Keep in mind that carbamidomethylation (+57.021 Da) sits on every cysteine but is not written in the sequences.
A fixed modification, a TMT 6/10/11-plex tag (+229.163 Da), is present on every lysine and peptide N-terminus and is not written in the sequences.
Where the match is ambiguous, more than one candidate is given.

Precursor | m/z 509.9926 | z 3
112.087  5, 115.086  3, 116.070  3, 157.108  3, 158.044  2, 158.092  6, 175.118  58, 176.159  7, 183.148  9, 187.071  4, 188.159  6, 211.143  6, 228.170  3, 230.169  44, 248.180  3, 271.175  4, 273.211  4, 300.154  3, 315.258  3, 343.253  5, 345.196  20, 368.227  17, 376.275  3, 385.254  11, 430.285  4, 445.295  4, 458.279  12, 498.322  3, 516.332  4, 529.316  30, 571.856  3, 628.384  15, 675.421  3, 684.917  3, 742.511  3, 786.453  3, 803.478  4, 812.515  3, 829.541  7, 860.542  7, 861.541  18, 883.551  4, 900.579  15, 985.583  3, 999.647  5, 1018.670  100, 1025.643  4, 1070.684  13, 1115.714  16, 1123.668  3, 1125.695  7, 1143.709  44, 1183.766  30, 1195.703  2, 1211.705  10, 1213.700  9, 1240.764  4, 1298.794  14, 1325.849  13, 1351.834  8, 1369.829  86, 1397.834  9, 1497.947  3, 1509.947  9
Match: DLAVASKPLR (prob. 99%)
Molecular formula: C63[13C]8H124N16[15N]2O18; Theoretical neutral mass: 1526.9550 Da; Precursor mass error: +0.6 ppm; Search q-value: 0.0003; Source protein: Uncharacterized protein (NEMVEDRAFT_v1g207976, A7S7G8); Observed mass: 1526.956 Da; Residues the ladder does not order: none
Fragment ions: [(112.087, "R-NH3 immonium"), (157.108, "y1-H2O"), (158.092, "y1-NH3"), (175.118, "y1"), (183.148, "internal PL-CO"), (211.143, "internal PL"), (230.169, "tag ion"), (271.175, "y2-NH3"), (345.196, "b1"), (368.227, "y3-NH3"), (385.254, "y3"), (430.285, "a2"), (445.295, "internal SK"), (458.279, "b2"), (498.322, "internal ASK-H2O"), (516.332, "internal ASK"), (529.316, "b3"), (628.384, "b4"), (742.511, "y4"), (786.453, "b6"), (812.515, "y5-NH3"), (829.541, "y5"), (883.551, "y6-NH3"), (900.579, "y6"), (999.647, "y7"), (1070.684, "y8"), (1115.714, "a7"), (1125.695, "b7-H2O"), (1143.709, "b7"), (1183.766, "y9"), (1240.764, "b8")]

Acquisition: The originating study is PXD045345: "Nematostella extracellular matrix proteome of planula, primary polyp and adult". The sample under study is from Nematostella vectensis. Peptides were generated by digestion with trypsin. Instrument of acquisition: Q Exactive.